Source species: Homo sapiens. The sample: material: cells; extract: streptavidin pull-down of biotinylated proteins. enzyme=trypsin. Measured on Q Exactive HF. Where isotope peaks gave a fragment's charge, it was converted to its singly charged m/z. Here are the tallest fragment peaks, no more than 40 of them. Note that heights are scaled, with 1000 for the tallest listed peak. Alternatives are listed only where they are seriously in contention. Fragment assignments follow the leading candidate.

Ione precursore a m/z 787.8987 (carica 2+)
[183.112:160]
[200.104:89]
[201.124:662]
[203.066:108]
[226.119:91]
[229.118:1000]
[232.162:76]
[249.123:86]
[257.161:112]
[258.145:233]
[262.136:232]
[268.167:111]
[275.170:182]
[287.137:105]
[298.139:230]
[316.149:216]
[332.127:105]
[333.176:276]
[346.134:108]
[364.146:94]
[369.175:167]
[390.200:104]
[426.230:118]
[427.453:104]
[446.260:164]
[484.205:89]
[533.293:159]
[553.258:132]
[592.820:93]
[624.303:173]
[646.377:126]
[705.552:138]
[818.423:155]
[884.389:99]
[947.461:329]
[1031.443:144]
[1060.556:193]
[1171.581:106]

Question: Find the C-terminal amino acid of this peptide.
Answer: K, lysine.

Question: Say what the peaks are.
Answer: 200.104 is internal AQ, 201.124 is a2+, 203.066 is internal DS, 229.118 is b2+, 262.136 is y2+, 287.137 is internal SAQ, 298.139 is b3-H2O+, 316.149 is b3+, 333.176 is y3+, 369.175 is b4-H2O+, 446.260 is y4+, 533.293 is y5+, 646.377 is y6+, 818.423 is y8+, 947.461 is y9+, 1060.556 is y10+, 1171.581 is y11-NH3+

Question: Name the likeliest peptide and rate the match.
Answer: LDSAQLEGDLSLADK (confidence 99%)

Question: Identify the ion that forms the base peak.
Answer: Ion: b2+. m/z: 229.118. Corresponds to the first 2 residues (LD), charge 1+.

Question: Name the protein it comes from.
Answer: Protein AHNAK2 (AHNAK2, Q8IVF2), residues 3780 to 3794.